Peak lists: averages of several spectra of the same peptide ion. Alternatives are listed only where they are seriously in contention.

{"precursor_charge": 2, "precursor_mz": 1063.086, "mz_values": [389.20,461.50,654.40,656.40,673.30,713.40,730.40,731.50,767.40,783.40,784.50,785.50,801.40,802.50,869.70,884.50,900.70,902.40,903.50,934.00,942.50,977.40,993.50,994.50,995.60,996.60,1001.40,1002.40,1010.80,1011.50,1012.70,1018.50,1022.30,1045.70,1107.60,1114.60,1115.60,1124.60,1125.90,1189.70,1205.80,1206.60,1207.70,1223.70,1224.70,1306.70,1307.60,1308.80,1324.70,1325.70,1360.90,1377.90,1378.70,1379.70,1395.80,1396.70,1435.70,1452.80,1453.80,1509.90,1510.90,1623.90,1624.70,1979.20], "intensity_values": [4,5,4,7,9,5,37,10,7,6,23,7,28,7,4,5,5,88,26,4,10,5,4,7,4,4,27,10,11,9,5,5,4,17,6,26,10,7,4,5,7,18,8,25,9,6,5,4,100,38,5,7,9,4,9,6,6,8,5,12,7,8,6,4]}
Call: IQFLNGQPILVTAGPDNSLK
Certainty: very strong
Modifications: none | Molecular formula: C96H157N25O29 | Share of listed intensity explained: 79% | Backbone bonds with an ion: 10 of 19 | Protein: U3 small nucleolar RNA-associated protein 21 homolog (SPCC1672.07, O14053)
Matched peaks: 730.40 y(7) | 902.40 y(9) | 1001.40 y(10) | 1114.60 y(11) | 1324.70 y(13) | 1509.90 y(15) | 1623.90 y(16) | 942.50 y(18)^2 | 389.20 b(3) | 1011.50 b(9) | 1124.60 b(10) | 1223.70 b(11) | 1395.80 b(13) | 1979.20 b(19) | 713.40 y(7)-NH3 | 884.50 y(9)-H2O | 993.50 b(9)-H2O | 994.50 b(9)-NH3 | 1107.60 b(10)-NH3 | 1205.80 b(11)-H2O | 1206.60 b(11)-NH3 | 1377.90 b(13)-H2O | 1378.70 b(13)-NH3 | 673.30 y(6) or b(6) | 784.50 b(7)-NH3 or y(8)-NH3 | 801.40 y(8) or b(7) | 731.50 y(7) M+1 | 903.50 y(9) M+1 | 995.60 b(9)-NH3 M+1 | 1002.40 y(10) M+1 | 1115.60 y(11) M+1 | 1207.70 b(11)-NH3 M+1 | 1224.70 b(11) M+1 | 1325.70 y(13) M+1 | 1379.70 b(13)-NH3 M+1 | 1396.70 b(13) M+1 | 1510.90 y(15) M+1

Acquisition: Source organism: Schizosaccharomyces pombe. Note that fragmentation was by CID. Low-resolution MS/MS; allow 0.5 m/z on fragment masses.